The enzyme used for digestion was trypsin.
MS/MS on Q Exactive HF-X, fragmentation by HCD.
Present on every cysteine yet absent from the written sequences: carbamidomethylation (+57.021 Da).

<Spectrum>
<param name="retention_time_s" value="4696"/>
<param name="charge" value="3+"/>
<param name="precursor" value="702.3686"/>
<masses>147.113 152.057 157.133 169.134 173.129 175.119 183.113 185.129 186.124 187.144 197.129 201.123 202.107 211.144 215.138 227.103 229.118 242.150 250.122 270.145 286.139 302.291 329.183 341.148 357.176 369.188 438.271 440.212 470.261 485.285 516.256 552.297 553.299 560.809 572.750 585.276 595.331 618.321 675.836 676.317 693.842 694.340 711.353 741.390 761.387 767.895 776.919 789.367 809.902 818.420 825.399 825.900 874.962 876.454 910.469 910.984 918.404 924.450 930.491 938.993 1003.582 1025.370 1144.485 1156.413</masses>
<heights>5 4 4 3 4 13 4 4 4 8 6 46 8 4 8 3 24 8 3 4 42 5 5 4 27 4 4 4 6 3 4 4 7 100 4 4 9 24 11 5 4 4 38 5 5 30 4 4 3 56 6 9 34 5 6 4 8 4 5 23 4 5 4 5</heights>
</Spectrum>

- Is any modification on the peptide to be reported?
  No, none.

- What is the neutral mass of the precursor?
  Neutral mass = 3 × (m/z − 1.00728) = 2104.084 Da.

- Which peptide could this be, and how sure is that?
  DLGALTIADDPLVTDRYTR (confidence 99%)

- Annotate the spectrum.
  157.13: internal AL-CO | 175.12: y1+ | 185.13: internal AL | 187.14: internal LT-CO | 197.13: internal LT-H2O | 201.12: a2+ | 211.14: internal PL | 215.14: internal LT | 229.12: b2+ | 242.15: internal LGA | 286.14: b3+ | 329.18: a4+ | 357.18: b4+ | 470.26: b5+ | 552.30: y9-NH3++ | 553.30: b6-H2O+ | 560.81: y9++ | 595.33: y4+ | 618.32: y10++ | 675.84: y11++ | 711.35: y12++ | 767.90: y13++ | 809.90: y14-NH3++ | 818.42: y14++ | 874.96: y15++ | 910.47: y7+ | 938.99: y17++